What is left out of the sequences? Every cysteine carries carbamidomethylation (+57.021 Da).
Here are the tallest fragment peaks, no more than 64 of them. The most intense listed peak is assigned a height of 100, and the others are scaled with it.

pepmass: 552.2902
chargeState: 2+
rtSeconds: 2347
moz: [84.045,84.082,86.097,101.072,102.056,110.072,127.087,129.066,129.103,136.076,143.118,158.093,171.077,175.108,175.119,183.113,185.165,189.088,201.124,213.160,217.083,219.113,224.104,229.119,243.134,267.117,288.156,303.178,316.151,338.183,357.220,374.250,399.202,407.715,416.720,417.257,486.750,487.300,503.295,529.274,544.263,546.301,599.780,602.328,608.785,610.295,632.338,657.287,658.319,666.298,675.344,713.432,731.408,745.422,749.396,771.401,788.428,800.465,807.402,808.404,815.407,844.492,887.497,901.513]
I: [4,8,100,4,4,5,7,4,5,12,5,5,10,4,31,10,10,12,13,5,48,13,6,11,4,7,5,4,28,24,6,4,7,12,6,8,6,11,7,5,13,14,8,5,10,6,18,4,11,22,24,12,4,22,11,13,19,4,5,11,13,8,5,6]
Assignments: 84.045 = imm. E-H2O | 86.097 = imm. L/I | 102.056 = imm. E | 158.093 = y1-NH3 | 175.119 = y1 | 185.165 = internal-VL-CO | 189.088 = a2 | 213.160 = internal-VL | 217.083 = b2 | 243.134 = internal-LE | 288.156 = a3 | 316.151 = b3 | 417.257 = y3 | 529.274 = y4-NH3 | 546.301 = y4 | 658.319 = y5-NH3 | 675.344 = y5 | 771.401 = y6-NH3 | 788.428 = y6 | 887.497 = y7
Best candidate: TDVLEEAK(+43.01)R (confidence 85%); or none of these (confidence 15%)
Theoretical neutral mass: 1102.5619 Da
Share of listed intensity explained: 48%
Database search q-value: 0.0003
Source protein: Acetyl-CoA decarbonylase/synthase complex subunit alpha (cdhA, A0A2L1C7U5)
Protein positions: 319-327
Species: Methanococcus maripaludis
Measured neutral mass: 1102.566 Da

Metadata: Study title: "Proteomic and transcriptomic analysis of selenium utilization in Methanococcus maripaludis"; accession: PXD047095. Sample origin: Methanococcus maripaludis. Cell pellets lysed in urea/thiourea, reduced with DTT, alkylated with iodoacetamide, trypsin digested, ZipTip C18 desalted; nanoLC on Acclaim PepMap C18 with label-free DDA on a Q Exactive HF via NanoMate. Experimental condition: strain: JJ (DSM 2067); genome: CP026606; material: cells; medium: McSe medium. Enzyme used for proteolysis: trypsin. MS/MS fragmentation: HCD.